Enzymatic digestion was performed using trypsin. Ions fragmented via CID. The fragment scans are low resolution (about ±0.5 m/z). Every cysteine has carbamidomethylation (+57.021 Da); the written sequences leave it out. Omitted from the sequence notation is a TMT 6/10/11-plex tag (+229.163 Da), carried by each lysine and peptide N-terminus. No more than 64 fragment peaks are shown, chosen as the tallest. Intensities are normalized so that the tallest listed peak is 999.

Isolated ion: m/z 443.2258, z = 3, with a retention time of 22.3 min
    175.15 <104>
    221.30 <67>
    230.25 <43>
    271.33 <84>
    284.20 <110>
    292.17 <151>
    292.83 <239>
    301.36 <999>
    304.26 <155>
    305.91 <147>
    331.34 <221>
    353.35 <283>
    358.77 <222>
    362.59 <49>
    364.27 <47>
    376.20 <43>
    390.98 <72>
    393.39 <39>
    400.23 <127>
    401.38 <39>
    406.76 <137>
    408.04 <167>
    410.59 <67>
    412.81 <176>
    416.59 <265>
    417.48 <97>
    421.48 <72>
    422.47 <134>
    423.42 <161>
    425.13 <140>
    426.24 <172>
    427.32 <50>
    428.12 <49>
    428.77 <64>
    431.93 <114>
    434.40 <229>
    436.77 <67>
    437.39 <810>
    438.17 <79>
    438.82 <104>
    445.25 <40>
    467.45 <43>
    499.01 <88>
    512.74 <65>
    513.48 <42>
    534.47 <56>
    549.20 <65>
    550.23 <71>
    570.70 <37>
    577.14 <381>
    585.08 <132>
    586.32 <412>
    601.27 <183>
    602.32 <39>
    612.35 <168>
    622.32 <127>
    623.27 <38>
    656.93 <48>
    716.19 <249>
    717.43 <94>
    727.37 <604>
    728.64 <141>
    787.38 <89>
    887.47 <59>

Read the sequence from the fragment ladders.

The precursor appears at m/z 443.2258 with charge 3+; its neutral mass is 1326.656 Da.

Stepping through the y ions from the C-terminus, beginning from water plus a proton (19.018):
y1 175.15: +156.13 = R
y2 304.26: +129.11 = E
y4 601.27: +297.01 = a gap (could be C(+57.02) + H, in either order)
y5 716.19: +114.92 = D
y6 787.38: +71.19 = A
From the final y ion to the whole peptide (MH+): 540.28 = unidentified residues

Starting from a proton (1.007), the b series reads from the N-terminus:
b1 331.34: +330.33 = T with the terminal +229.16
b(n) 612.35: +281.01 = unidentified residues
b(n) 727.37: +115.02 = D
b(n) 887.47: +160.10 = C(+57.02)
Remainder from the last b ion to MH+ minus water: 422.18 = unidentified residues

Across the two ladders, b 331.34 to the complement of y 787.38: 209.95 = a gap (could be L/I + P, in either order)
Across the two ladders, b 887.47 to the complement of y 304.26: 136.94 = H

So far the sequence reads T{209.95}ADCHER, with masses in place of the unread parts.

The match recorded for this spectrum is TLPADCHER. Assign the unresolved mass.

Gap 209.95 -> LP (210.137)
Whole peptide: calculated 1326.655 Da, measured 1326.656.

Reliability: near certain
Annotated peaks: 175.15 [y1], 304.26 [y2], 221.30 [y3(2+)], 601.27 [y4], 301.36 [y4(2+)], 716.19 [y5], 358.77 [y5(2+)], 787.38 [y6], 331.34 [b1], 612.35 [b4], 727.37 [b5], 364.27 [b5(2+)], 887.47 [b6], 512.74 [b7(2+)], 577.14 [b8(2+)], 426.24 [b2-18], 437.39 [prec-18(3+)], 427.32 [b2-18 M+1], 602.32 [y4 M+1]